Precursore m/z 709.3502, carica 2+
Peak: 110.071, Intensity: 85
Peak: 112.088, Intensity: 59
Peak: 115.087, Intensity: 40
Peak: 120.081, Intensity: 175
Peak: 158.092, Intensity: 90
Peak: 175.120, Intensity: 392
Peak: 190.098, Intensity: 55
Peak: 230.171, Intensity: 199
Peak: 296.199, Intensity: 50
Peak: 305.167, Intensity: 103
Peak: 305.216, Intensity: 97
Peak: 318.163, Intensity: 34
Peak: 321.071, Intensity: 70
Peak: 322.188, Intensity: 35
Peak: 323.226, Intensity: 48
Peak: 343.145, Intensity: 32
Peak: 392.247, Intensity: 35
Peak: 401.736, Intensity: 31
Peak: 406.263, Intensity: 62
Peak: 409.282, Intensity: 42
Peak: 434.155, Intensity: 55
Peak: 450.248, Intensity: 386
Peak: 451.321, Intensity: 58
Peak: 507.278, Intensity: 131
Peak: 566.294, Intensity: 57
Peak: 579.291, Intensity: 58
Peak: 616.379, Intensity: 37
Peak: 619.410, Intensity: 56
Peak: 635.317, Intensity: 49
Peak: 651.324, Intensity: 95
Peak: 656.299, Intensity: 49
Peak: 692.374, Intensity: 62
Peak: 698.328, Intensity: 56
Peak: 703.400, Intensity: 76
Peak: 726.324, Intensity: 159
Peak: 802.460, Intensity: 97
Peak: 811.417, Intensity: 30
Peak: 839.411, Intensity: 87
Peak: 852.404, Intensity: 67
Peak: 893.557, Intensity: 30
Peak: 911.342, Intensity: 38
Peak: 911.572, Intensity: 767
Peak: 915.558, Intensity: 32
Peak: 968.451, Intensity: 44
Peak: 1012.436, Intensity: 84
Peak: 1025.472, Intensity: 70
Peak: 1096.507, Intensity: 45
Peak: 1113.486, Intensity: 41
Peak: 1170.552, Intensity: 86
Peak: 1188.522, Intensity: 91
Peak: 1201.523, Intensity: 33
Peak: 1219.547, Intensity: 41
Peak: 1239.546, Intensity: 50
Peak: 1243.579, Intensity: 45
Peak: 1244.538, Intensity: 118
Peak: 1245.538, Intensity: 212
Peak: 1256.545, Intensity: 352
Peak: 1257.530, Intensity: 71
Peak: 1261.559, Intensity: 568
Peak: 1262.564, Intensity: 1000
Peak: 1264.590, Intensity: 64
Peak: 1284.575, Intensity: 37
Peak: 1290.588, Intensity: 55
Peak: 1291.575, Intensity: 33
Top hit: (tmtpro)-TC(cam)C(cam)LEGAFR, 99%
Modified residues: a TMTpro tag on the N-terminus, carbamidomethylation on C2 and carbamidomethylation on C3 | Calculated mass: 1416.6814 Da | Intensity explained: 30% | Backbone bonds with an ion: 8 of 8 | Precursor neutral mass: 1416.686 Da | Stretches of unproven order: none
Assignments:
- y1, 175.120
- y2, 322.188
- y4, 450.248
- y5, 579.291
- y6, 692.374
- y7, 852.404
- y8, 1012.436
- b1, 406.263
- b2, 566.294
- b3, 726.324
- b4, 839.411
- b5, 968.451
- b6, 1025.472
- b7, 1096.507
- b8, 1243.579
- y1-NH3, 158.092
- a3, 698.328
- a4, 811.417
- internal C(cam)C(cam)L, 434.155
- imm R-NH3, 112.088
- imm F, 120.081
- cleaved tag, 305.216
Likely co-fragmented peptide: (tmtpro)-SDPVVIVSAAR (2+), giving y6 616.379, b4 703.400, b5 802.460, y9 911.572

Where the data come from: In terms of species, the sample is from Mus musculus. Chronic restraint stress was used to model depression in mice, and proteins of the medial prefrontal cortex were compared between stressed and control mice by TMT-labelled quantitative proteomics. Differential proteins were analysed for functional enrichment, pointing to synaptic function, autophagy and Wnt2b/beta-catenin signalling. Recorded for this sample: material: medial prefrontal cortex. The peptides come from proteins digested with trypsin. Mass spectrometer: Orbitrap Fusion Lumos.